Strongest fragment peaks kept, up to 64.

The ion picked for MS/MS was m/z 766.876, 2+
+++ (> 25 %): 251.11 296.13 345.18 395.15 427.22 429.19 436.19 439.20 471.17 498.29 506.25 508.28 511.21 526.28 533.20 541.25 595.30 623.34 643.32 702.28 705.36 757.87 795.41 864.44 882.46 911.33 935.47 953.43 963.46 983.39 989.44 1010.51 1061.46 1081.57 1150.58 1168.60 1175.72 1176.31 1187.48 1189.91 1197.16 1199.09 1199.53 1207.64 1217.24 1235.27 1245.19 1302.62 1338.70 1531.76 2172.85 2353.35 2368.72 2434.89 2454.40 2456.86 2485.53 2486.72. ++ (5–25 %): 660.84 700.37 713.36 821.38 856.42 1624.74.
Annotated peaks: {"b5+": 526.28, "b6+": 623.34, "b8+": 795.41, "b9+": 882.46, "b11+": 1010.51, "b12+": 1081.57, "b13+": 1168.60, "y12-H2O+": 989.44, "b5-H2O+": 508.28, "b9-H2O+": 864.44, "b10-H2O+": 935.47, "b13-H2O+": 1150.58, "b15-H2O+": 1338.70, "a5+": 498.29, "prec-H2O++": 757.87, "internal-PDTL": 427.22}
Likeliest peptide: VPDTLPTASAGASTSAS
Reliability: probable, 90%
Alternative assignments: none close
PTMs: none | Calculated mass: 1531.7366 Da | Bond coverage: 7 of 16 | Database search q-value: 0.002 | Neutral mass: 1531.737 Da

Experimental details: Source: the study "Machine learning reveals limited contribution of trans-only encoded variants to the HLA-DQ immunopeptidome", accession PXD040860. Taxonomy: Homo sapiens. Conditions of this sample: run type: fraction series; strain: IHW09052; material: HLA-homozygous B lymphoblastoid cells; medium: RPMI with 15% fetal bovine serum and sodium pyruvate; extract: HLA-DQ-bound peptides (SPVL3 antibody affinity eluate); fraction: RP-HPLC fraction 18. Protease treatment was omitted before the peptides were measured. MS used: TripleTOF 5600.